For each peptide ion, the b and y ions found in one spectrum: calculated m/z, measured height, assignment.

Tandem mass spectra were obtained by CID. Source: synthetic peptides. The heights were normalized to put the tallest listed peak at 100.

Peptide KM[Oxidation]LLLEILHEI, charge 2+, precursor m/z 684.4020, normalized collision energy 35
{618.855, 100.0} b10^2 / {970.601, 67.7} b8 / {554.333, 66.6} b9^2 / {398.203, 37.1} y3 / {866.498, 28.7} y7 / {1239.702, 25.9} y10 /
{857.516, 25.4} b7 / {624.372, 24.6} y5 / {753.414, 22.8} y6 / {1092.666, 20.1} y9 / {511.287, 18.0} y4 / {979.582, 16.1} y8 /
{615.390, 15.7} b5 / {744.432, 15.6} b6 / {620.354, 13.4} y10^2 / {1107.659, 10.7} b9 / {502.306, 10.6} b4 / {261.145, 5.8} y2 /
{276.138, 4.7} b2 / {429.262, 4.4} b7^2 / {389.222, 4.4} b3 / {546.837, 2.6} y9^2 / {308.199, 2.1} b5^2 / {490.295, 1.8} y8^2 /
{372.720, 1.7} b6^2 / {1236.702, 0.8} b10 / {377.211, 0.5} y6^2

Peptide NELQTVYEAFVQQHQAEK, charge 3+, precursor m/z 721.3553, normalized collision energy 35
{959.987, 100.0} y16^2 / {903.444, 57.9} y15^2 / {839.415, 35.6} y14^2 / {739.357, 21.1} y12^2 / {357.177, 10.1} b3 / {788.891, 10.0} y13^2 /
{244.093, 6.9} b2 / {740.369, 6.1} y6 / {657.826, 2.4} y11^2 / {485.235, 1.9} b4 / {685.352, 1.7} b6 / {1024.508, 1.6} y17^2 /
{593.304, 1.3} y10^2 / {586.283, 1.2} b5 / {557.786, 1.1} y9^2 / {868.427, 1.1} y7 / {612.310, 0.8} y5 / {967.496, 0.6} y8 /
{475.251, 0.5} y4 / {1008.477, 0.5} b17^2 / {848.415, 0.3} b7 / {1185.601, 0.3} y10 / {434.717, 0.3} y7^2 / {1114.564, 0.3} y9 /
{347.193, 0.3} y3 / {276.155, 0.3} y2 / {484.251, 0.3} y8^2 / {908.437, 0.2} b15^2 / {1314.644, 0.2} y11 / {977.457, 0.2} b8 /
{1048.495, 0.2} b9 / {844.407, 0.2} b14^2 / {1195.563, 0.2} b10 / {1477.707, 0.1} y12 / {1294.631, 0.1} b11 / {306.659, 0.1} y5^2 /
{1422.690, 0.1} b12 / {1677.823, 0.1} y14 / {238.129, 0.1} y4^2

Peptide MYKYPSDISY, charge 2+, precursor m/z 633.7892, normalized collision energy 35
{998.465, 100.0} b8 / {972.467, 97.9} y8 / {543.252, 78.7} b9^2 / {844.372, 67.4} y7 / {269.113, 61.7} y2 / {681.309, 58.8} y6 /
{586.269, 52.1} b4 / {1085.497, 30.4} b9 / {1135.531, 24.8} y9 / {295.111, 23.3} b2 / {423.206, 22.6} b3 / {885.381, 19.2} b7 /
{499.736, 16.2} b8^2 / {568.269, 9.4} y9^2 / {683.322, 6.9} b5 / {382.197, 6.5} y3 / {182.081, 6.5} y1 / {584.256, 4.7} y5 /
{770.354, 4.7} b6 / {486.737, 3.8} y8^2 / {443.194, 2.7} b7^2 / {497.224, 1.4} y4

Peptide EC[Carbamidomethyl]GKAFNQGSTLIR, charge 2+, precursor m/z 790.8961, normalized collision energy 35
{1106.595, 100.0} y10 / {646.359, 87.9} y12^2 / {646.388, 87.9} y6 / {1035.558, 82.7} y9 / {888.490, 59.7} y8 / {726.375, 46.1} y13^2 /
{774.447, 35.5} y7 / {647.298, 21.4} b12^2 / {617.849, 14.6} y11^2 / {589.367, 10.5} y5 / {502.335, 9.6} y4 / {693.302, 9.5} b6 /
{1291.712, 8.5} y12 / {546.234, 8.0} b5 / {1406.673, 7.0} b13 / {401.287, 5.6} y3 / {288.203, 4.2} y2 / {935.404, 3.5} b8 /
{475.197, 3.4} b4 / {807.345, 2.7} b7 / {1234.690, 2.5} y11 / {290.081, 2.4} b2 / {590.756, 2.3} b11^2 / {1293.589, 1.7} b12 /
{518.283, 1.7} y9^2 / {347.102, 1.7} b3 / {703.840, 1.6} b13^2 / {1079.458, 1.5} b10 / {992.425, 1.4} b9 / {1180.505, 1.4} b11 /
{404.176, 1.2} b7^2 / {387.727, 0.5} y7^2 / {540.232, 0.4} b10^2 / {468.206, 0.3} b8^2 / {1451.742, 0.1} y13

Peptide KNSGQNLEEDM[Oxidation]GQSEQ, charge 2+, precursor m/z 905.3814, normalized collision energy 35
{871.427, 100.0} b8 / {742.384, 80.4} b7 / {1000.469, 69.5} b9 / {832.347, 67.4} b15^2 / {1447.612, 60.8} b13 / {1068.379, 50.6} y9 /
{1115.496, 49.0} b10 / {939.336, 39.9} y8 / {1262.532, 39.6} b11 / {810.293, 35.3} y7 / {724.310, 28.8} b13^2 / {695.266, 28.1} y6 /
{767.826, 21.9} b14^2 / {629.300, 19.7} b6 / {1295.506, 19.3} y11 / {1181.463, 17.8} y10 / {515.257, 13.0} b5 / {1534.644, 11.6} b14 /
{1319.553, 11.2} b12 / {548.231, 9.5} y5 / {363.151, 8.9} y3 / {1480.586, 7.6} y13 / {1567.618, 6.9} y14 / {660.280, 6.6} b12^2 /
{1663.686, 3.8} b15 / {387.199, 2.9} b4 / {1423.564, 2.6} y12 / {491.210, 2.3} y4 / {330.177, 1.4} b3 / {276.119, 1.1} y2 /
{1681.661, 0.8} y15 / {436.217, 0.4} b8^2

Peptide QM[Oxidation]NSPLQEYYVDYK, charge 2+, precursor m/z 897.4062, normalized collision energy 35
{1317.636, 100.0} y10 / {979.441, 48.8} y7 / {687.313, 44.8} b6 / {687.335, 44.8} y5 / {1107.478, 42.1} b9 / {1107.499, 42.1} y8 /
{850.398, 36.2} y6 / {425.203, 34.7} y3 / {310.176, 29.0} y2 / {833.377, 27.6} y13^2 / {524.271, 23.7} y4 / {1484.636, 19.1} b12 /
{1518.711, 16.1} y12 / {659.322, 15.4} y10^2 / {1404.668, 12.6} y11 / {1369.609, 12.5} b11 / {1270.541, 8.2} b10 / {477.176, 6.8} b4 /
{702.838, 6.5} y11^2 / {1220.583, 6.5} y9 / {815.372, 6.5} b7 / {759.859, 5.5} y12^2 / {944.414, 4.5} b8 / {1647.700, 2.8} b13 /
{554.253, 1.6} y8^2 / {276.101, 1.5} b2 / {390.144, 1.2} b3 / {490.224, 0.9} y7^2 / {1665.746, 0.5} y13 / {574.229, 0.1} b5

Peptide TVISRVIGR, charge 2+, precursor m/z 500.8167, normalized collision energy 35
{444.293, 100.0} y4 / {201.123, 84.3} b2 / {400.759, 71.2} y7^2 / {401.239, 71.2} b4 / {826.515, 69.7} b8 / {175.119, 54.2} y1 /
{345.224, 49.7} y3 / {557.341, 44.0} b5 / {769.493, 43.8} b7 / {232.140, 37.0} y2 / {800.510, 28.4} y7 / {656.409, 25.0} b6 /
{450.293, 22.1} y8^2 / {687.426, 17.8} y6 / {344.217, 17.2} y6^2 / {314.207, 11.2} b3 / {300.701, 9.7} y5^2 / {385.250, 6.0} b7^2 /
{413.761, 5.9} b8^2 / {600.394, 5.8} y5 / {279.174, 1.0} b5^2

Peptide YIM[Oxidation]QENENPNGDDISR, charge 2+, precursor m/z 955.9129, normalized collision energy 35
{873.406, 100.0} y8 / {987.449, 43.4} y9 / {924.377, 34.7} b7 / {1038.420, 30.6} b8 / {874.381, 28.6} y15^2 / {817.839, 28.5} y14^2 /
{1230.535, 25.2} y11 / {662.310, 13.9} y6 / {1116.492, 11.6} y10 / {681.291, 10.2} b5 / {490.262, 9.1} y4 / {1487.636, 8.6} y13 /
{1359.577, 8.5} y12 / {776.353, 6.0} y7 / {1249.515, 5.8} b10 / {795.334, 5.4} b6 / {424.190, 4.6} b3 / {1649.675, 4.2} b14 /
{375.235, 4.1} y3 / {1421.564, 4.1} b12 / {605.289, 3.7} y5 / {552.249, 2.6} b4 / {1536.591, 2.2} b13 / {1736.707, 2.1} b15 /
{1135.472, 2.0} b9 / {1634.671, 1.5} y14 / {1306.537, 1.4} b11 / {744.321, 1.2} y13^2 / {615.771, 0.8} y11^2 / {277.155, 0.3} b2 /
{437.207, 0.1} y8^2 / {494.228, 0.1} y9^2 / {558.749, 0.1} y10^2

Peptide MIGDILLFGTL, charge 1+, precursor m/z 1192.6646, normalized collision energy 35
{1061.570, 100.0} b10 / {1061.624, 100.0} y10 / {903.501, 43.2} b8 / {948.540, 37.5} y9 / {756.432, 21.6} b7 / {643.348, 15.5} b6 /
{960.522, 13.7} b9 / {550.324, 8.1} y5 / {663.408, 7.2} y6 / {530.264, 6.5} b5 / {417.180, 5.0} b4 / {891.519, 4.3} y8 /
{776.492, 4.2} y7 / {437.239, 3.0} y4

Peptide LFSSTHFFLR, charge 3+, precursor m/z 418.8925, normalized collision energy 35
{261.160, 100.0} b2 / {571.293, 80.1} y9^2 / {454.243, 19.1} y7^2 / {410.703, 8.0} b7^2 / {410.727, 8.0} y6^2 / {582.340, 7.5} y4 /
{435.224, 6.9} b4 / {435.271, 6.9} y3 / {360.203, 4.5} y5^2 / {337.169, 4.4} b6^2 / {348.192, 4.3} b3 / {175.119, 2.8} y1 /
{291.674, 2.3} y4^2 / {288.203, 2.0} y2 / {719.399, 0.9} y5 / {673.330, 0.7} b6 / {820.399, 0.6} b7 / {820.446, 0.6} y6 /
{218.139, 0.5} y3^2 / {967.467, 0.2} b8 / {484.237, 0.2} b8^2 / {907.478, 0.2} y7

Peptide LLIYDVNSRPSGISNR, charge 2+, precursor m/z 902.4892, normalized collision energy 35
{730.384, 100.0} y7 / {593.818, 74.0} y11^2 / {886.485, 37.5} y8 / {586.327, 29.0} b10^2 / {1074.594, 26.6} b9 / {732.863, 18.5} y13^2 /
{651.331, 13.9} y12^2 / {546.299, 7.7} y5 / {376.194, 6.4} y3 / {1171.647, 6.2} b10 / {487.262, 5.7} y9^2 / {633.331, 5.7} y6 /
{618.350, 4.5} b5 / {340.259, 3.9} b3 / {717.418, 3.4} b6 / {831.461, 3.3} b7 / {845.947, 3.2} y15^2 / {1629.859, 3.0} b15 /
{443.746, 2.8} y8^2 / {489.278, 2.7} y4 / {1258.679, 2.4} b11 / {815.433, 2.3} b15^2 / {1301.656, 1.9} y12 / {1186.629, 1.9} y11 /
{973.517, 1.9} y9 / {758.412, 1.6} b14^2 / {289.162, 1.6} y2 / {1428.785, 1.5} b13 / {1515.817, 1.4} b14 / {918.493, 1.4} b8 /
{1315.700, 1.3} b12 / {1087.560, 1.2} y10 / {503.323, 1.0} b4 / {658.354, 0.8} b12^2 / {1464.719, 0.3} y13 / {1577.803, 0.1} y14